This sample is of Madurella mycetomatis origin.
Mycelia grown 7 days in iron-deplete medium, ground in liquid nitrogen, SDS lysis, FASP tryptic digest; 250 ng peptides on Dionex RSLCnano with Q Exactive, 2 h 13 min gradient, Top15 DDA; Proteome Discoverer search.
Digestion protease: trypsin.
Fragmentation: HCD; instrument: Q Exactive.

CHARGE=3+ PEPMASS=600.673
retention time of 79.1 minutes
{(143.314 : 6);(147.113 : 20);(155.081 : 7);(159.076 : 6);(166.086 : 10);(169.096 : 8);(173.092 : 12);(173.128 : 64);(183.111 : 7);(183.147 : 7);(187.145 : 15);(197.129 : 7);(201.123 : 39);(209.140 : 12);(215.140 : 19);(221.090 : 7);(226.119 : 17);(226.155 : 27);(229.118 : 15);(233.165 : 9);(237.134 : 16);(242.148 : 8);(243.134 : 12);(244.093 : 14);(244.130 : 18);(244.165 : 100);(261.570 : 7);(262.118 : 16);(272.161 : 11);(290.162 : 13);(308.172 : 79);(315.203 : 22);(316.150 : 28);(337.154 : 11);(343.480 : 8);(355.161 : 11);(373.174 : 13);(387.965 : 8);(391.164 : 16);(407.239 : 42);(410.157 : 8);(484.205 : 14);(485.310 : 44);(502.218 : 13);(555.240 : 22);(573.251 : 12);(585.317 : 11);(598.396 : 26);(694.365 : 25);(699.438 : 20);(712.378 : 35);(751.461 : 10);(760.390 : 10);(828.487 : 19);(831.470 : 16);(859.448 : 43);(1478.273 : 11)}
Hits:
1) AVHVFTGFLETLGLAPK - high, 99%
Modifications: none; Molecular formula: C86H134N20O22; Calculated monoisotopic mass: 1798.9982 Da; Backbone bonds with an ion: 11 of 16; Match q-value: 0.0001; Source protein: Sterol 24-C-methyltransferase (MMYC01_206857, A0A175VZF3); Location: 328-344; Protein's organism: Madurella mycetomatis; Neutral mass: 1798.997 Da
Marked peaks:
- 147.11: y1
- 244.17: y2
- 315.20: y3
- 485.31: y5
- 598.40: y6
- 699.44: y7
- 828.49: y8
- 308.17: b3
- 407.24: b4
- 712.38: b7
- 859.45: b8
- 226.16: y2-H2O
- 290.16: b3-H2O
- 694.37: b7-H2O
- 159.08: internal TG
- 169.10: internal AP
- 187.15: internal TL-CO
- 197.13: internal TL-H2O
- 209.14: internal VH-CO
- 215.14: internal TL
- 237.13: internal VH
- 242.15: internal GLA
- 243.13: internal LE
- 272.16: internal TLG